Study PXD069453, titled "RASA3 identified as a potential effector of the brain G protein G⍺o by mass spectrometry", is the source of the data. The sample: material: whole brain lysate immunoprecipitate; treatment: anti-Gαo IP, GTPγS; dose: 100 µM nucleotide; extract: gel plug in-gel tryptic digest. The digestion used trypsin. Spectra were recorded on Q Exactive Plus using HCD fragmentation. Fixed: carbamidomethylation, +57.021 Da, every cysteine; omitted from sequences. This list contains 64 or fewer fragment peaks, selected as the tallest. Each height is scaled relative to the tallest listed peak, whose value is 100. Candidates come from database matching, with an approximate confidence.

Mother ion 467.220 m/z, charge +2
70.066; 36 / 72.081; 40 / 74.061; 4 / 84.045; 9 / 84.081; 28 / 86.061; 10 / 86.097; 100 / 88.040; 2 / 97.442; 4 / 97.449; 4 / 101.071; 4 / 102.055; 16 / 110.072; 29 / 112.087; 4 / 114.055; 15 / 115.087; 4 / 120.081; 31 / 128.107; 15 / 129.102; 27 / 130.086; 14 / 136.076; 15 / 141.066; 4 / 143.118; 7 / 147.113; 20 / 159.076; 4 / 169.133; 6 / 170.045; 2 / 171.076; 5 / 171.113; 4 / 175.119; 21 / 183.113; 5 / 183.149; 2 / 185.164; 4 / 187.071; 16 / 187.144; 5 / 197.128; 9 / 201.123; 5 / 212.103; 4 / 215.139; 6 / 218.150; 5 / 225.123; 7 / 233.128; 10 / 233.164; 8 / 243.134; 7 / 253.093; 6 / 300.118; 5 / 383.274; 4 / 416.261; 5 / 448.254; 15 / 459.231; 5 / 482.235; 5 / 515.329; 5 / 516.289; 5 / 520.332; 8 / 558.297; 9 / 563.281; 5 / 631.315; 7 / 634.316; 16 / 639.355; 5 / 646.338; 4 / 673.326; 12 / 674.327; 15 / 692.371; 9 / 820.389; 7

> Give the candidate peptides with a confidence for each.
[+42.0106]-AGEADGPFK (0.99)

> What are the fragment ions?
70.066 is Imm-P, 120.081 is Imm-F, 84.081 is Imm-K-NH3, 129.102 is y1-H2O, 147.113 is y1, 102.055 is Imm-E, 634.316 is y6, 114.055 is b1, 448.254 is y4, 130.086 is y1-NH3, 86.061 is a1, 84.045 is Imm-E-H2O, 820.389 is y8, 171.076 is b2, 563.281 is y5, 300.118 is b3, 88.040 is Imm-D

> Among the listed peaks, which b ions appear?
b1, b2 and b3.

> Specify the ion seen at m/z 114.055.
m/z 114.055 represents b1, namely the first residue (A), charge 1+.